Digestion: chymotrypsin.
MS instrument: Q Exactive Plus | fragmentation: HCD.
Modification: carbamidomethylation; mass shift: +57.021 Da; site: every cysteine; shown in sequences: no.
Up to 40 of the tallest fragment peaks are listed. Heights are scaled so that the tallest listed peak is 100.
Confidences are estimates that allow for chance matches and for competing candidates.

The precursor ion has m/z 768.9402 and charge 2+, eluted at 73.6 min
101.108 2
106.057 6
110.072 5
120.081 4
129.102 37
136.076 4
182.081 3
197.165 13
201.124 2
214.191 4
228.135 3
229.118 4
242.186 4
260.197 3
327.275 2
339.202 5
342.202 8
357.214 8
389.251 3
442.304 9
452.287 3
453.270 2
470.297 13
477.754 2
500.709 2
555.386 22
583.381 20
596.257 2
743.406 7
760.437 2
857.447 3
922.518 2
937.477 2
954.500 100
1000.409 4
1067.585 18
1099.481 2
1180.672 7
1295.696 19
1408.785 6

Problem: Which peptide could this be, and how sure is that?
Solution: KIDIIPNPQERTL
P(correct): 99%
Could also be: n/a

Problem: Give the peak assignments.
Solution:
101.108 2 a1
106.057 6 unassigned
110.072 5 unassigned
120.081 4 unassigned
129.102 37 unassigned
136.076 4 unassigned
182.081 3 unassigned
197.165 13 unassigned
201.124 2 int ID-CO
214.191 4 a2
228.135 3 unassigned
229.118 4 int ID
242.186 4 b2
260.197 3 unassigned
327.275 2 unassigned
339.202 5 b3-H2O
342.202 8 int IDI
357.214 8 b3
389.251 3 y3
442.304 9 a4
452.287 3 b4-H2O
453.270 2 b4-NH3
470.297 13 b4
477.754 2 y8 2+
500.709 2 unassigned
555.386 22 a5
583.381 20 b5
596.257 2 unassigned
743.406 7 y6
760.437 2 unassigned
857.447 3 y7
922.518 2 unassigned
937.477 2 y8-NH3
954.500 100 y8
1000.409 4 unassigned
1067.585 18 y9
1099.481 2 unassigned
1180.672 7 y10
1295.696 19 y11
1408.785 6 y12

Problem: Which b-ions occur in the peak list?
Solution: b2, b3, b4 and b5.

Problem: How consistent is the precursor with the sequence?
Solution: m/z (calc) = 768.9408; error = -0.8 ppm.